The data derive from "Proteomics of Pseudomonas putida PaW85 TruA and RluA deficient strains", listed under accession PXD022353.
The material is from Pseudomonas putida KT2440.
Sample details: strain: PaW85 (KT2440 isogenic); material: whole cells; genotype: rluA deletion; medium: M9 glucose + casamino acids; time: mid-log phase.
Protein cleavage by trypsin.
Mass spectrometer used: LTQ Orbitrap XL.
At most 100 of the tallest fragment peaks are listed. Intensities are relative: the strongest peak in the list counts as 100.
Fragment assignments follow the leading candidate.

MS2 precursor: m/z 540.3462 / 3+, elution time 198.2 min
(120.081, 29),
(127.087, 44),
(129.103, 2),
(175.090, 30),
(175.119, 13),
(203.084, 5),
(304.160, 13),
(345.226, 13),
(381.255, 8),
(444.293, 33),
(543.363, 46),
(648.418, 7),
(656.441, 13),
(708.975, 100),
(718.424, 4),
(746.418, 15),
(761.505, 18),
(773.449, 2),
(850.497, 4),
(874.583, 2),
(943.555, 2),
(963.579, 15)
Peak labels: 175.119 (y1); 345.226 (y3); 444.293 (y4); 543.363 (y5); 656.441 (y6); 708.975 (y13++); 203.084 (b2); 850.497 (b8); 963.579 (b9); 175.090 (a2); 648.418 (internal PLRAPL)
Possible sequences:
  AMPLRAPLLIVVVAR - 0.99
Chemical formula: C75H135N21O16S
Error: +3.2 ppm
Intensity explained: 67%
Bond coverage: 7 of 14
Organism: Pseudomonas putida
Observed mass: 1618.017 Da
Residues whose order the peaks leave open: A1-M2, P3-L8, V13-A14